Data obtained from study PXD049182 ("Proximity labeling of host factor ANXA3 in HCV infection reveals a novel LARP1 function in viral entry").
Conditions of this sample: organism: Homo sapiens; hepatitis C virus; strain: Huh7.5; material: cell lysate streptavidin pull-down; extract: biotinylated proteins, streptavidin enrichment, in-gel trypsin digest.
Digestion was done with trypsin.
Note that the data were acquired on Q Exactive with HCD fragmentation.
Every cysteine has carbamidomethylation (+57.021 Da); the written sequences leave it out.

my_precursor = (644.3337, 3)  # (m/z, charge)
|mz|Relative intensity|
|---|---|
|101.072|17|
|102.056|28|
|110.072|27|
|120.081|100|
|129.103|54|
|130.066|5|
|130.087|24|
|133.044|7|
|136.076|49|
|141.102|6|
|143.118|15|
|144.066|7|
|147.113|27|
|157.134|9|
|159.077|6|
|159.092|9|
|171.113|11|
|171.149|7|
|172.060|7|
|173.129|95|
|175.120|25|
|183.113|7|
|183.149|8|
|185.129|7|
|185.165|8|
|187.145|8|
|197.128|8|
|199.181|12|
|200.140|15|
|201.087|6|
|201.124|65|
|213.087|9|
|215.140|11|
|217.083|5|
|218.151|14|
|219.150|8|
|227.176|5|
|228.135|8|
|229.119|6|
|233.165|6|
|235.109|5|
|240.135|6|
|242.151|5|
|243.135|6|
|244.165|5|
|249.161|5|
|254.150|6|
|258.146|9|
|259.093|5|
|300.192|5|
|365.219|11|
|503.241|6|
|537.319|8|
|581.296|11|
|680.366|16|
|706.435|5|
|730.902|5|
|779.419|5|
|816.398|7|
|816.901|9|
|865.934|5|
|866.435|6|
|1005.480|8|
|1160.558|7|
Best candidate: SLVASLAEPDFVVTDFAK with a sodium ion in place of a proton (+21.982 Da) (unlocalised)
Assignment confidence: fairly high, 90%
Other candidates: n/a
Neutral mass: 1929.979 Da
Fragment matches: 120.081 = immonium F | 129.103 = y(1)-18 | 130.087 = y(1)-17 | 143.118 = internal VA-28 | 147.113 = y(1) | 157.134 = internal LA-28 | 159.077 = internal AS | 171.113 = internal VA | 173.129 = a(2) | 183.113 = y(3)(2+) | 185.129 = internal LA | 200.140 = y(2)-18 | 201.124 = b(2) | 213.087 = internal PD | 217.083 = internal TD | 218.151 = y(2) | 240.135 = internal VAS-18 | 258.146 = internal VAS | 300.192 = b(3) | 365.219 = y(3) | 581.296 = y(5) | 680.366 = y(6) | 816.398 = y(15)(2+) | 816.901 = y(15)(2+) isotope | 865.934 = y(16)(2+) | 866.435 = y(16)(2+) isotope | 1005.480 = b(10)